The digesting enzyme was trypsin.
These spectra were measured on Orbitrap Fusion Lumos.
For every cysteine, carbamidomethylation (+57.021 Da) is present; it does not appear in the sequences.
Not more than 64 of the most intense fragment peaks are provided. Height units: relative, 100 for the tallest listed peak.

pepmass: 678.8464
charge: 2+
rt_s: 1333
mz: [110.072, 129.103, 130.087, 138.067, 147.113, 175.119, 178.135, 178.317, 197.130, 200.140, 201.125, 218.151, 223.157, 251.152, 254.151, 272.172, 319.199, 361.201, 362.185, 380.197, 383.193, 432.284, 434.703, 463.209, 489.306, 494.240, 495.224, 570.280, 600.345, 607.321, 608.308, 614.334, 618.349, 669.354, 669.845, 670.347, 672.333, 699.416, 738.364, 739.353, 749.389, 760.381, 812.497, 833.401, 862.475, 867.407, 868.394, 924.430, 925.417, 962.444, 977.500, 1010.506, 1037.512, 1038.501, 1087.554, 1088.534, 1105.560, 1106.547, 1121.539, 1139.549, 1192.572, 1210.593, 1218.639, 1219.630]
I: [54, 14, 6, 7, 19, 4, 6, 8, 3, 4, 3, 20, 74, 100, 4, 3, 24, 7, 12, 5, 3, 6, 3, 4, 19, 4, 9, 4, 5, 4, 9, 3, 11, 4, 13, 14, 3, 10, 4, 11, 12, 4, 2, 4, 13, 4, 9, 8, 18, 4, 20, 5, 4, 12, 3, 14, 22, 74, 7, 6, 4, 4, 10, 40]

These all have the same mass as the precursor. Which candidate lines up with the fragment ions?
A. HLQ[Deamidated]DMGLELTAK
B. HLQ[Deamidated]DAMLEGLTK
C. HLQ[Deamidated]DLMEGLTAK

Option C: HLQ[Deamidated]DLMEGLTAK.

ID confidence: 99%
Annotated peaks:
b_2 251.152
y_10 1106.547
a_2 223.157
Imm-H 110.072
y_11 1219.630
y_3 319.199
y_9 977.500
y_2 218.151
y_5 489.306
y_1 147.113
b_8 925.417
y_1-H2O 129.103
y_10-H2O 1088.534
precursor-H2O^2+i 670.347
precursor-H2O^2 669.845
y_8 862.475
y_7 749.389
b_9 1038.501
b_3-H2O 362.185
b_6 739.353
y_6 618.349
b_7 868.394
b_5 608.308
b_4 495.224
b_10-H2O 1121.539
y_1-NH3 130.087
b_10 1139.549
y_4 432.284
b_3 380.197
y_6-H2O 600.345
a_9 1010.506
b_11 1210.593
b_11-H2O 1192.572
y_2-H2O 200.140
b_8^2 463.209
b_10^2 570.280
b_7^2 434.703
y_2-NH3 201.125